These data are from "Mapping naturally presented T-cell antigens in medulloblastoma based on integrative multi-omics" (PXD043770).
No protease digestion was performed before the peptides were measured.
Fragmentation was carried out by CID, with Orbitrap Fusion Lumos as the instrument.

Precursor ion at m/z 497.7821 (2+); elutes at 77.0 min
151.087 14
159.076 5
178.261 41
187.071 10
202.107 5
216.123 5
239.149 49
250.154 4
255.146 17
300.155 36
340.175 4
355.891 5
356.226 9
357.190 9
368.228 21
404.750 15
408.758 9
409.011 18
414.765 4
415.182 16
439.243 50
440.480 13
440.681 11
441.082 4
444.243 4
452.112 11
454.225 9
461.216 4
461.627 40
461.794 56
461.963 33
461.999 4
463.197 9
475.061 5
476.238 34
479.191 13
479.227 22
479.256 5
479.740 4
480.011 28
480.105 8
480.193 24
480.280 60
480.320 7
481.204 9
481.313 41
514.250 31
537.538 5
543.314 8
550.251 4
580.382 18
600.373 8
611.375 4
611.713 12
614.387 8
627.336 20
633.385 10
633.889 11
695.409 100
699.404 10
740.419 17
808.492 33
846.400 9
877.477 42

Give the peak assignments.
255.146 y2 +HV, 368.228 y3 +I, 481.313 y4 +I, 580.382 y5 +V, 695.409 y6 +D, 808.492 y7 +I, 404.750 y7^2+, 187.071 b2 +DA, 300.155 b3 +I, 415.182 b4 +D, 514.250 b5 +V, 627.336 b6 +I, 740.419 b7 +I, 877.477 b8 +H, 439.243 b8^2+, 159.076 a2

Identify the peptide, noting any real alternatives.
DAIDVIIHV, very high

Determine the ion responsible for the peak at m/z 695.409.
Ion: y6. m/z: 695.409. Corresponds to the last 6 residues (DVIIHV), charge 1+.

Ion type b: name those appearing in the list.
b2, b3, b4, b5, b6, b7 and b8.

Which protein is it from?
Thyrotropin-releasing hormone-degrading ectoenzyme (TRHDE, Q9UKU6), residues 963 to 971.